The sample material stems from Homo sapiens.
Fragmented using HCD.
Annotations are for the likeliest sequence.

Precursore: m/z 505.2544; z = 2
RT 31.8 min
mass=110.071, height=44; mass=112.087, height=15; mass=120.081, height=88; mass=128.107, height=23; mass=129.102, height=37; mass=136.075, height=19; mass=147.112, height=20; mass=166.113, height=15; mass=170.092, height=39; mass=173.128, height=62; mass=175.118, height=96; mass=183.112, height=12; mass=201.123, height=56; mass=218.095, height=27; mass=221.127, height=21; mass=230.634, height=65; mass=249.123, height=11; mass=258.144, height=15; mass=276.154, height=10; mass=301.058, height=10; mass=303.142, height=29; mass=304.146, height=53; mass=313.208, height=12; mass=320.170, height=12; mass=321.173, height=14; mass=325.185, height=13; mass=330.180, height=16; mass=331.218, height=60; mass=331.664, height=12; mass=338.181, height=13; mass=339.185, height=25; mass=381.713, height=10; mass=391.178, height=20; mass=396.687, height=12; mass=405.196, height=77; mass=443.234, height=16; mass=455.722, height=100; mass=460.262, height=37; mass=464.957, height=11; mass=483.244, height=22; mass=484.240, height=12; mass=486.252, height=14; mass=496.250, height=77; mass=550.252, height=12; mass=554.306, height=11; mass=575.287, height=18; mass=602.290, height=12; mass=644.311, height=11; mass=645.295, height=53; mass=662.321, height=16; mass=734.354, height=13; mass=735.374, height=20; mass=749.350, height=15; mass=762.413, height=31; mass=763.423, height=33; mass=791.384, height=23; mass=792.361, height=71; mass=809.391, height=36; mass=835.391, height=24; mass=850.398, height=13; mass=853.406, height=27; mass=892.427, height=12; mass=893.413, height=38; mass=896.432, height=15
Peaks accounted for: y7 2+ = 455.722 | y1 = 175.118 | immonium F = 120.081 | p-H2O 2+ = 496.250 | y6 2+ = 405.196 | y6-NH3 = 792.361 | a2 = 173.128 | y2 = 331.218 | b2 = 201.123 | y5-NH3 = 645.295 | y7-NH3 = 893.413 | y3 = 460.262 | y6 = 809.391 | b7 = 835.391 | y6-H2O = 791.384 | internal-TF-CO = 221.127 | y4 = 575.287 | b3-H2O = 330.180 | y5 = 662.321 | y3-NH3 = 443.234 | immonium R-NH3 = 112.087 | y5 2+ = 331.664 | b2-H2O = 183.112 | b5 = 550.252 | y7-H2O = 892.427 | y6-NH3 2+ = 396.687 | y2-H2O = 313.208 | y5-H2O = 644.311 | internal-TF = 249.123
Peptide candidates: {"VTFSDERR": "confident"}
PTMs: none
Monoisotopic mass: 1008.4989 Da
Precursor mass error: -4.6 ppm
Cleavages seen: 7 of 7
Protein match: Insulin receptor (INSR, P06213)
Location: 597-604